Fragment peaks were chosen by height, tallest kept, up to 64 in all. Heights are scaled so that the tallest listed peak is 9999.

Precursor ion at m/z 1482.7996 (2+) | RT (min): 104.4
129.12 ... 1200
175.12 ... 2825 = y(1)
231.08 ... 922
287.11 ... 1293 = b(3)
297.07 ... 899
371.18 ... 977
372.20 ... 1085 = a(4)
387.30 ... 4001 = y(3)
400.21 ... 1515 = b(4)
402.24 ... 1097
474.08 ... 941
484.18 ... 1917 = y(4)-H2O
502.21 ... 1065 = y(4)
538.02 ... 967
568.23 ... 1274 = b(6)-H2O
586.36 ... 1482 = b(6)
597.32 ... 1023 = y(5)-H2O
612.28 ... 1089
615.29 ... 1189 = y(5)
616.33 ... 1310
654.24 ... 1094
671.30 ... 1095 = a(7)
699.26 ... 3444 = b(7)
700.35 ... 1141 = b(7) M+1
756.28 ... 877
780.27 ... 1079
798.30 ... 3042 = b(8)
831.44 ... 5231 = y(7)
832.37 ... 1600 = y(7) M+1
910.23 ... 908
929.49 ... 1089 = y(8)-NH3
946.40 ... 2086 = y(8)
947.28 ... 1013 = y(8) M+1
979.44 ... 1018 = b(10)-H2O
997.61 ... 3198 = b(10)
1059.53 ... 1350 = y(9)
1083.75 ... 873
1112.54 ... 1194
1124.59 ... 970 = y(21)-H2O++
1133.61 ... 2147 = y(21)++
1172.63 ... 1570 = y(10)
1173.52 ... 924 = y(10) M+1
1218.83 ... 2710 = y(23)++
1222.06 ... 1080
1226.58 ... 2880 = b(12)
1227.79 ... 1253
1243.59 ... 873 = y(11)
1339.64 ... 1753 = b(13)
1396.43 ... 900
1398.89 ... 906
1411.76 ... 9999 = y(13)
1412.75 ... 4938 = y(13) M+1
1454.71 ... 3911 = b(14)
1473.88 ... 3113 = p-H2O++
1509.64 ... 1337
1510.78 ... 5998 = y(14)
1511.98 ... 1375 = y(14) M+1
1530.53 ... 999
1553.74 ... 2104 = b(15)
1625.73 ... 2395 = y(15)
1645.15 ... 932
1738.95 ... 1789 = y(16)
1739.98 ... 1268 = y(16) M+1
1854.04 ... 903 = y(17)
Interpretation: SQAIEGLVKANDIDVPAALIDSEIDVLR - near certain, 99%
Modified residues: none; Formula: C129H218N34O45; Monoisotopic mass: 2963.5815 Da; Error: +1.1 ppm; Matched intensity: 81%; Neutral mass: 2963.585 Da; Stretches of unproven order: S1-A3, K9-A10, P16-A17, S22-E23, V26-L27

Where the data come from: Enzyme: trypsin. Precursors were fragmented using HCD; instrument: Orbitrap Fusion. MS2 resolution: low (0.5 m/z tolerance).